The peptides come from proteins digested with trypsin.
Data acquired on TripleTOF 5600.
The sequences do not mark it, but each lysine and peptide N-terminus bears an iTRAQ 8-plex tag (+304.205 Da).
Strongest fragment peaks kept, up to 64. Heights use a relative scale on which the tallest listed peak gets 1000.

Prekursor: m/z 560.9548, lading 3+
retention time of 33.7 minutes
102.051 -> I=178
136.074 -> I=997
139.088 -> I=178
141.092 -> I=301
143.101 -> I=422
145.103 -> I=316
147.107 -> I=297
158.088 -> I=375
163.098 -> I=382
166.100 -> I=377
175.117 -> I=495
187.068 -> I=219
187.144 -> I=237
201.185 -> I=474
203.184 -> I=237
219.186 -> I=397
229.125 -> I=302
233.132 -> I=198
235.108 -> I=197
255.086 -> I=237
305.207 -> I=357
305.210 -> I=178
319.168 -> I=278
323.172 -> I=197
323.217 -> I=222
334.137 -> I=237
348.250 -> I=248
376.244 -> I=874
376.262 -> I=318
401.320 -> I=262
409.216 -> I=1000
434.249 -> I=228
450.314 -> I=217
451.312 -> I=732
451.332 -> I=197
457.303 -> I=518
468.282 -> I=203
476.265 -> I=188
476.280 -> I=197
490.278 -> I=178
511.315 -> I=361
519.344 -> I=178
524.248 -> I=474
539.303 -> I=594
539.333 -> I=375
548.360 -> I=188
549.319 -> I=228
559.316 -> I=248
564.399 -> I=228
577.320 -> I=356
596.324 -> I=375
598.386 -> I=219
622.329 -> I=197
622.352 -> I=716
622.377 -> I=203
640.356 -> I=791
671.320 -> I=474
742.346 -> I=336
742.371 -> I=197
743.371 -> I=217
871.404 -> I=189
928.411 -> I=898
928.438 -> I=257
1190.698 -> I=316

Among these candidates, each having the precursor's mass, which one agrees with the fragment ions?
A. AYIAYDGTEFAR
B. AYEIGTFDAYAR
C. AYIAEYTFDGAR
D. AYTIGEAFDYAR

Best fit: D
Ion matches (b and y): 3 for A, 5 for B, 3 for C and 10 for D.

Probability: 0.99
Identified fragments: 136.074 = Y immonium, 158.088 = y1-NH3, 175.117 = y1, 229.125 = y2-NH3, 305.210 = cleaved tag, 334.137 = int AFD, 348.250 = a1, 376.244 = b1, 409.216 = y3, 511.315 = a2, 524.248 = y4, 539.303 = b2, 622.352 = b3-H2O, 640.356 = b3, 671.320 = y5, 742.346 = y6, 871.404 = y7, 928.411 = y8